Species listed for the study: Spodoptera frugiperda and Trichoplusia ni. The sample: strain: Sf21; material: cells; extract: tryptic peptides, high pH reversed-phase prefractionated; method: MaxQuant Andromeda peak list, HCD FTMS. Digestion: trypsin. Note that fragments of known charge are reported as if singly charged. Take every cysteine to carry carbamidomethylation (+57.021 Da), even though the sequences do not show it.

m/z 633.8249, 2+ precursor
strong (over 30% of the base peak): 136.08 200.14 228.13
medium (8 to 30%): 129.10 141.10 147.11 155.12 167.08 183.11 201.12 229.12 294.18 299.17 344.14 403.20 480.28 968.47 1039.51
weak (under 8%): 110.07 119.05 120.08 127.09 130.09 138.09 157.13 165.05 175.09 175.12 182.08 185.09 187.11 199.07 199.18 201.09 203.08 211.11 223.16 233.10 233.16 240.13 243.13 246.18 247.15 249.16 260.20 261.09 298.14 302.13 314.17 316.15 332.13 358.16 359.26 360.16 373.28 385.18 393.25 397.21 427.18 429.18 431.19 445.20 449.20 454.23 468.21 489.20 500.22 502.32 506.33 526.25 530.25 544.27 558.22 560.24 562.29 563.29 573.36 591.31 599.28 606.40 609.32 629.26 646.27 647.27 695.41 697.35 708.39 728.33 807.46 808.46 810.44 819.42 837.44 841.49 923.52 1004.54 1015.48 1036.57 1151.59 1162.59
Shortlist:
#1 NIAMEVESVFK | 0.99
Chemical formula: C56H91N13O18S; Monoisotopic mass: 1265.6326 Da; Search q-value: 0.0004; Order not shown by the fragments: N1-I2
Fragment matches:
ion	m/z
Imm-F	120.08
y1-18	129.10
y1-17	130.09
y1	147.11
int AM-28	175.09
int SV	187.11
a2	200.14
int EV-28	201.12
int AM	203.08
b2-17	211.11
b2	228.13
int EV	229.12
int ME-28	233.10
int VF	247.15
int ME	261.09
y2	294.18
int VES-18	298.14
b3	299.17
int VES	316.15
int AME	332.13
int EVE	358.16
int MEV	360.16
y3	393.25
int AMEV	431.19
int EVES	445.20
y4	480.28
int MEVE	489.20
y5-18	591.31
y5	609.32
y6	708.39
y7-18	819.42
y7	837.44
y8	968.47
y9	1039.51